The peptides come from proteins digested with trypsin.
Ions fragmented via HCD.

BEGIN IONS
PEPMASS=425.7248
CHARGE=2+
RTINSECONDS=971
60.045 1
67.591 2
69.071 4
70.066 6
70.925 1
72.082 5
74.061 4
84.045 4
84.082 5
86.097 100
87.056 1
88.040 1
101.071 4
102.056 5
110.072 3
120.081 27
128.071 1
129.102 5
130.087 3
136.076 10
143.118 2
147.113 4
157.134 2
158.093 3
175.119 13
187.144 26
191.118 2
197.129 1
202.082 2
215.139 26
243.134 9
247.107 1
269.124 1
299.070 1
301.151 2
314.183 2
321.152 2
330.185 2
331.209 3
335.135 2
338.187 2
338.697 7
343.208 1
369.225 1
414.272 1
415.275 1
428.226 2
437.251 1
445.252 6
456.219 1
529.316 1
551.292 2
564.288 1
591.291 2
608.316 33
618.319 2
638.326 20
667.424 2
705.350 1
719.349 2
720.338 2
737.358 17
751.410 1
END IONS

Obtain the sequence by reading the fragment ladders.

Precursor m/z = 425.7248, charge = 2+, neutral mass = 849.435 Da.

y ladder, read from the C-terminal end, beginning with water plus a proton (19.018):
y1 175.119: +156.101 = R
y ion 331.209: +156.090 = a gap consistent with R, or G + V
y ion 445.252: +114.043 = N
y ion 608.316: +163.064 = Y
y ion 737.358: +129.042 = E
The gap from the last y ion to the whole peptide (MH+) is 113.08, which corresponds to L/I

That gives LEYN<gap 156.090>R; these steps do not settle the rest. L is written for L/I.

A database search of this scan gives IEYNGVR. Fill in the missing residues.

156.090 = GV (calculated 156.090)
Total: 849.434 Da calculated, 849.435 Da from the precursor.

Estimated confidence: very high, 99%
Peaks accounted for: imm. V at 72.082 | imm. E-H2O at 84.045 | imm. L/I at 86.097 | imm. N at 87.056 | imm. E at 102.056 | imm. Y at 136.076 | y1-NH3 at 158.093 | y1 at 175.119 | a2 at 215.139 | b2 at 243.134 | y3-NH3 at 314.183 | y3 at 331.209 | int. YNG at 335.135 | y4-NH3 at 428.226 | y4 at 445.252 | y5-NH3 at 591.291 | y5 at 608.316 | y6-H2O at 719.349 | y6-NH3 at 720.338 | y6 at 737.358